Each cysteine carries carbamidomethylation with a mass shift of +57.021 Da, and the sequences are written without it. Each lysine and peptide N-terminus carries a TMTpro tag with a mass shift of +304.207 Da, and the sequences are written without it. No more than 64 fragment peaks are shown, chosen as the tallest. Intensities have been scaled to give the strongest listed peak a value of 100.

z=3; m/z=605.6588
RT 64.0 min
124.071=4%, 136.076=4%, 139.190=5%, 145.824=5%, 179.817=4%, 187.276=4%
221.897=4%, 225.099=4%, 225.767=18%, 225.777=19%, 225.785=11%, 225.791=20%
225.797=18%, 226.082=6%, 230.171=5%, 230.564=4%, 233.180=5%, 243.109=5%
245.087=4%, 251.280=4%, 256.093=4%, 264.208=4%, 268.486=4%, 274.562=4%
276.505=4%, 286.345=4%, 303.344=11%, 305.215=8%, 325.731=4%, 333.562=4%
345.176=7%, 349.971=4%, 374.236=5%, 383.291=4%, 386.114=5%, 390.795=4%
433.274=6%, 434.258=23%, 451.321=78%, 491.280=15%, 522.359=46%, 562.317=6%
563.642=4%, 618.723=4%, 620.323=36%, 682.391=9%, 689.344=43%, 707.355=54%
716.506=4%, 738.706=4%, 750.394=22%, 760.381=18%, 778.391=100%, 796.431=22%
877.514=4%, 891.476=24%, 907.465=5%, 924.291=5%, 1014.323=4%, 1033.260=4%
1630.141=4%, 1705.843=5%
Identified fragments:
243.109 internal-QN
305.215 tag ion
434.258 b1
451.321 y1
491.280 b2
522.359 y2
620.323 b3
682.391 y3
689.344 b4-H2O
707.355 b4
750.394 a5
760.381 b5-H2O
778.391 b5
796.431 y4
891.476 b6
907.465 y5-NH3
Ranking:
* EGESALQNCAK (99%)
Modified residues: only the fixed ones
Formula: C63[13C]14H129N17[15N]4O26S
Mass error: +3.1 ppm
Share of listed intensity explained: 65%
Backbone bonds with an ion: 10 of 10
Observed mass: 1813.955 Da

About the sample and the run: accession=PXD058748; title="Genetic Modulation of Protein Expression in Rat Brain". Origin (species): Rattus norvegicus. Sample conditions: material: whole brain. The protease used was trypsin. Instrument and fragmentation method: Orbitrap Fusion, HCD.